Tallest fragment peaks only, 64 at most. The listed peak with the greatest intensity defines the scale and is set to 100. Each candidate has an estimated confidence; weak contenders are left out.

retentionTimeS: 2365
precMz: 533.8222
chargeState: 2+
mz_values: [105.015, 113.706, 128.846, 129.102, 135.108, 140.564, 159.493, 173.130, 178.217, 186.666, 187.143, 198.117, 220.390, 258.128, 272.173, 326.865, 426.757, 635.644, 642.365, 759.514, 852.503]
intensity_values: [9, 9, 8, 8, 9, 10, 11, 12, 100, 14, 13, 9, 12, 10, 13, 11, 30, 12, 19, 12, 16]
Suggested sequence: ITPIQK[GG]PR, probability 90%
Modifications: a diglycine remnant of ubiquitin on K6 | Formula: C47H83N15O13 | Precursor error: +0.3 ppm | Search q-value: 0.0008 | Protein: SWI/SNF-related matrix-associated actin-dependent regulator of chromatin subfamily A member 4 (SMARCA4, P51532) | Protein positions: 352-359 | Taxon: Homo sapiens | Observed mass: 1065.630 Da | Stretches of unproven order: I1-T2, P3-I4, Q5-K6, P7-R8
Annotation: 426.757 [y6²⁺], 642.365 [y4], 852.503 [y6], 187.143 [a2], 272.173 [y2]

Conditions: Sample: Homo sapiens. Conditions of this sample: strain: HEK293T; material: cells; genotype: mysterin RZ finger mutant (H4509A) overexpression; extract: K-ε-GG ubiquitin remnant peptide enrichment. The digestion used trypsin. Which instrument and fragmentation? Orbitrap Fusion Lumos and HCD.